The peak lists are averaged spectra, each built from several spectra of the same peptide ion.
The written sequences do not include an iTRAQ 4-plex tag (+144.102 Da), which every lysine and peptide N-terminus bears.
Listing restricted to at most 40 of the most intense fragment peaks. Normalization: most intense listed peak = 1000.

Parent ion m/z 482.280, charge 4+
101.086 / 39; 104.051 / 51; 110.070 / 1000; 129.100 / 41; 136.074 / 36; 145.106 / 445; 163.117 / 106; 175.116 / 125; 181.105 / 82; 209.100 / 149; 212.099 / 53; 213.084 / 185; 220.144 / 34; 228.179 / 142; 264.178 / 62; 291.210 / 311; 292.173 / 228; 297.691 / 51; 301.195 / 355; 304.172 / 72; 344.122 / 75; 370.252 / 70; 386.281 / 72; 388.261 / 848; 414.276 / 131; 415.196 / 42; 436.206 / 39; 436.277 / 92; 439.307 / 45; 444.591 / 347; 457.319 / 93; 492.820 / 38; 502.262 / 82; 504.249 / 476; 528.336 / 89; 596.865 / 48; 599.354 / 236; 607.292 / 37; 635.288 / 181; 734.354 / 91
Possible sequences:
1) FPDMVHALKPNPK	99%
Calculated mass: 1925.0922 Da; Intensity explained: 75%; Backbone bonds with an ion: 10 of 12; Order not shown by the fragments: P2-D3, P10-N11
What each peak is:
110.07  imm(H)
388.26  y2
504.25  b3
145.11  tag ion
291.21  y1
599.35  y4
292.17  b1
213.08  internal PD
635.29  b4
209.10  internal HA
457.32  internal ALK
436.28  y5^2
734.35  b5
528.34  y7^2
181.11  internal HA-CO
344.12  internal PDM
386.28  internal LK
370.25  y2-H2O
264.18  a1
212.10  internal PN
104.05  imm(M)
596.87  y8^2
436.21  b6^2
492.82  y6^2
607.29  a4

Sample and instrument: Derived from Arabidopsis thaliana. Fragmentation was done with HCD.